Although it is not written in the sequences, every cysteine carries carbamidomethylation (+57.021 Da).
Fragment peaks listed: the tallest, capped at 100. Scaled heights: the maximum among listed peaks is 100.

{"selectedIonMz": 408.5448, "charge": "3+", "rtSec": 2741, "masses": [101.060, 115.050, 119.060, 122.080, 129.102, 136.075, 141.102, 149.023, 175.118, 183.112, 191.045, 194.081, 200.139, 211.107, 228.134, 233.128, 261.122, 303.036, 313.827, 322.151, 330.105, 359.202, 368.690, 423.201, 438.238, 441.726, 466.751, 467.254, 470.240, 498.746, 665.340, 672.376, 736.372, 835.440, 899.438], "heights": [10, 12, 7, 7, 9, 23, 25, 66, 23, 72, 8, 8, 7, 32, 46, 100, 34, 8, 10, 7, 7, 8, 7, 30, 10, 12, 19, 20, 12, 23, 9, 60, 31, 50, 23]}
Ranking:
#1 LNPYAK(gg)TM(ox)R - near certain, 99%
Modified residues: a diglycine remnant of ubiquitin on K6 and oxidation on M8
Chemical formula: C52H86N16O16S
Calculated monoisotopic mass: 1222.6128 Da
Precursor mass error: -0.2 ppm
Explained intensity: 52%
Cleavages seen: 7 of 8
Source protein: Large ribosomal subunit protein uL4 (RPL4, P36578)
Position in protein: 328-336
Protein's organism: Homo sapiens
Order taken from the database: L1-N2
Peaks accounted for: 175.118 = y1 | 322.151 = y2 | 423.201 = y3 | 665.340 = y4 | 736.372 = y5 | 368.690 = y5^2+ | 899.438 = y6 | 498.746 = y7^2+ | 228.134 = b2 | 359.202 = y3-64 | 672.376 = y5-64 | 835.440 = y6-64 | 466.751 = y7-64^2+ | 211.107 = b2-17 | 470.240 = b4-18 | 200.139 = a2 | 136.075 = immonium Y | 467.254 = y7-64^2+ M+1

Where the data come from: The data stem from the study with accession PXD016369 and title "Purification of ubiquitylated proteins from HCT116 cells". This sample is of Homo sapiens origin. Urea lysis with bortezomib; ubiquitylated proteins captured with biotinylated TR-TUBE and streptavidin beads, trypsin digestion, K-ε-GG antibody enrichment of di-Gly peptides, SDB/GC desalting; label-free LC-MS/MS on Q Exactive. The sample: strain: HCT116; material: cells; health: colon carcinoma; treatment: untreated; dose: 0 M; time: 0 min; extract: di-Gly peptide enrichment of TUBE-captured ubiquitylated proteins. Protease used: trypsin. Source instrument: Q Exactive.